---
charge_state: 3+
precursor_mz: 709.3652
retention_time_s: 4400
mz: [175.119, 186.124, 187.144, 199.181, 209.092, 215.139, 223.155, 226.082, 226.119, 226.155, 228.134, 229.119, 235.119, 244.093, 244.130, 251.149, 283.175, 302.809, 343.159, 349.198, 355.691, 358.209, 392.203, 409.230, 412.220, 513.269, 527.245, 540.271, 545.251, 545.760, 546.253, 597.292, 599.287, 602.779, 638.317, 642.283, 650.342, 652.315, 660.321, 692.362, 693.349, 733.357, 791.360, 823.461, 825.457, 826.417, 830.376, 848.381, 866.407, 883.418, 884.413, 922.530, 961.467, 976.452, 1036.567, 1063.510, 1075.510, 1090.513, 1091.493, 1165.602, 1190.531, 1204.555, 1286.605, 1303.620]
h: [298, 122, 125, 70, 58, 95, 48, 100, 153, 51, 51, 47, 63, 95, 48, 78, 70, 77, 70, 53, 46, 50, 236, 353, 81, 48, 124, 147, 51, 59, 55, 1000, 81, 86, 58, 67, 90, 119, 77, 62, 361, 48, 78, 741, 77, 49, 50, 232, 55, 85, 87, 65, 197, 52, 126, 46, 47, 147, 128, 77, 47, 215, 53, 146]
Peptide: IDKSSEMGIENVILGMPHR
Chance of being right: 0.99
Lower-ranked matches: none
Modified residues: none; Molecular formula: C90H152N26O29S2; Monoisotopic mass: 2125.0660 Da; Precursor mass error: +3.7 ppm; Measured neutral mass: 2125.074 Da
Interpreted peaks: 175.119 -> y1, 409.230 -> y3, 540.271 -> y4, 597.292 -> y5, 355.691 -> y6^2, 823.461 -> y7, 922.530 -> y8, 1036.567 -> y9, 229.119 -> b2, 660.321 -> b6, 791.360 -> b7, 848.381 -> b8, 961.467 -> b9, 1090.513 -> b10, 545.760 -> b10^2, 1204.555 -> b11, 602.779 -> b11^2, 1303.620 -> b12, 652.315 -> b12^2, 392.203 -> y3-NH3, 693.349 -> y6-NH3, 513.269 -> b5-H2O, 830.376 -> b8-H2O, 226.082 -> internal EN-H2O, 235.119 -> internal PH, 244.093 -> internal EN, 244.130 -> internal DK, 343.159 -> internal ENV

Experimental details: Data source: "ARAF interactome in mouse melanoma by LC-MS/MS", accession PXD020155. Organism: Mus musculus. Sample conditions: strain: NRAS-mutated mouse melanoma cells; material: cultured melanoma cells; medium: HAM F-12 with 10% fetal bovine serum; extract: anti-ARAF immunoprecipitation, on-bead tryptic digest. enzyme=trypsin. Fragmentation was carried out by HCD, with Q Exactive HF-X as the instrument.